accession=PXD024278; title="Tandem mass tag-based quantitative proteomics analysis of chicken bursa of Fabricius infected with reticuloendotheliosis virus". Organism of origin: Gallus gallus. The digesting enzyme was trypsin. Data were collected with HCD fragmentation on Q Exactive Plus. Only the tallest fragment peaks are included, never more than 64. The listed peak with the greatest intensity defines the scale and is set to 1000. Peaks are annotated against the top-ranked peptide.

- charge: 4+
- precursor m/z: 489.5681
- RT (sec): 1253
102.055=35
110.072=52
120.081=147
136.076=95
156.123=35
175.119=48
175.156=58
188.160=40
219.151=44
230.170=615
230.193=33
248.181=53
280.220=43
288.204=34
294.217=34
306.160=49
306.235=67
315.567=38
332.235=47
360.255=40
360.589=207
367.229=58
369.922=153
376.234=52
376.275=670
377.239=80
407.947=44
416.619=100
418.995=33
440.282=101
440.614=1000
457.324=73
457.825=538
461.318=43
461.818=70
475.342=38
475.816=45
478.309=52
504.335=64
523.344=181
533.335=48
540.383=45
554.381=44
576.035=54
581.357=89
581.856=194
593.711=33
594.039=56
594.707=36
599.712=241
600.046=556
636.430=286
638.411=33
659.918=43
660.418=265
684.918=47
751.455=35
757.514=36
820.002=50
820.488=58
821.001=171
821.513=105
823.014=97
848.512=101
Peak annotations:
376.28 y1
523.34 y2
636.43 y3
751.46 y4
376.23 y4++
848.51 y5
684.92 y7++
294.22 b1++
315.57 b2+++
554.38 b3++
369.92 b3+++
660.42 b5++
440.61 b5+++
478.31 b6+++
367.23 y4-H2O++
120.08 imm. F
136.08 imm. Y
230.17 tag ion
Matches:
1. (+229.16)-K(+229.16)K(+229.16)YPDLFK(+229.16) | 0.99
PTMs: a TMT 6/10/11-plex tag on the N-terminus, a TMT 6/10/11-plex tag on K1, a TMT 6/10/11-plex tag on K2 and a TMT 6/10/11-plex tag on K8
Chemical formula: C83[13C]16H159N15[15N]4O20
Monoisotopic mass: 1954.2427 Da
Protein: Cysteine rich with EGF like domains 2 (CRELD2, A0A8V0Y1R9)
Residues: 165-172
Protein's organism: Gallus gallus
Measured neutral mass: 1954.243 Da
Order taken from the database: none